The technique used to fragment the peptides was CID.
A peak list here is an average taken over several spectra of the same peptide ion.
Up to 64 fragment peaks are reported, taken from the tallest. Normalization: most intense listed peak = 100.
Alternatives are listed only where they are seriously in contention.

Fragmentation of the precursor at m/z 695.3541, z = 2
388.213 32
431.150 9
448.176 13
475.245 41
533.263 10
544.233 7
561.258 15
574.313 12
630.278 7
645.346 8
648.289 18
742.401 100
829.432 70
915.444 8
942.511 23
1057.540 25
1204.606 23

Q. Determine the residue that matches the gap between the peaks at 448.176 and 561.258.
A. A difference of 113.082 is observed; it matches leucine or isoleucine (L/I), residue mass 113.084.

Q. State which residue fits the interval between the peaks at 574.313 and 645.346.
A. It works out to 71.033, which fits alanine (A) (residue mass 71.037).

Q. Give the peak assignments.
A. y4 at 388.21, y5 +S at 475.25, y6 +V at 574.31, y7 +A at 645.35, y8 +P at 742.40, y9 +S at 829.43, y10 +L at 942.51, y11 +D at 1057.54, y12 +F at 1204.61, b4 at 448.18, b5 +L at 561.26, b6 +S at 648.29, b9 +PAV at 915.44, b4-NH3 at 431.15, b5-NH3 at 544.23, b6-H2O at 630.28, a5 at 533.26

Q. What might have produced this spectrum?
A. GQFDLSPAVSPSGK
P(correct): 0.99

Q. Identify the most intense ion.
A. Peak at m/z 742.401, assigned y8: the last 8 residues (PAVSPSGK), charge 1+.

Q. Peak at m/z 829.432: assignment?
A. m/z 829.432 is identified as y9, representing the last 9 residues (SPAVSPSGK), charge 1+.

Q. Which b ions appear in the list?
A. b4, b5, b6 and b9.

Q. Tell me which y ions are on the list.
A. y4, y5, y6, y7, y8, y9, y10, y11 and y12.